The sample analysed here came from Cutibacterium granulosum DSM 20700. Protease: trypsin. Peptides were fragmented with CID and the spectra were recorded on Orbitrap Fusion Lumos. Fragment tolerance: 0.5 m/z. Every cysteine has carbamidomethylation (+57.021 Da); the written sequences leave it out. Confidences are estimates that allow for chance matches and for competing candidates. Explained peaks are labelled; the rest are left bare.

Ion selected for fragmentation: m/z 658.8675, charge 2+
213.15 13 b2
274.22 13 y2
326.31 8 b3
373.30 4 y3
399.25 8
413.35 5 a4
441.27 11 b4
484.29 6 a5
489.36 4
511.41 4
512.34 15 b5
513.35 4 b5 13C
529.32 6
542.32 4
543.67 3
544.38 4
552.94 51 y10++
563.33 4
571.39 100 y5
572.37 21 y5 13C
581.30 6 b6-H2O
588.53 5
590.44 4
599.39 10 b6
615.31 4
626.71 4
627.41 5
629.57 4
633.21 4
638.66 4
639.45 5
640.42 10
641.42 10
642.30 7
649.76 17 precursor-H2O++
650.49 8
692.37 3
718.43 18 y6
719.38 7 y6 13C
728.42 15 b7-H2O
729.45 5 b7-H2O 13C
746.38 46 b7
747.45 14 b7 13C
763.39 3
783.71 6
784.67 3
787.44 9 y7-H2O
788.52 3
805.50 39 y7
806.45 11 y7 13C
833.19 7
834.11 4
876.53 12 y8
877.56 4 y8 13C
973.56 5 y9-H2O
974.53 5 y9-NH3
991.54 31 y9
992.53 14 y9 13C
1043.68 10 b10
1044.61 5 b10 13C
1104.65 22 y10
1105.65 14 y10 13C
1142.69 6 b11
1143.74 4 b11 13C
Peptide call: VIIDASM(ox)PTVVR - almost certain
Formula: C57H101N15O18S; Theoretical neutral mass: 1315.7170 Da; Precursor error: +2.6 ppm; Matched intensity: 80%; Cleavages seen: 9 of 11; Source protein: Isocitrate dehydrogenase [NADP] (H641_08677, U1EUH2); Neutral mass: 1315.720 Da; Order not shown by the fragments: V1-I2, P8-T9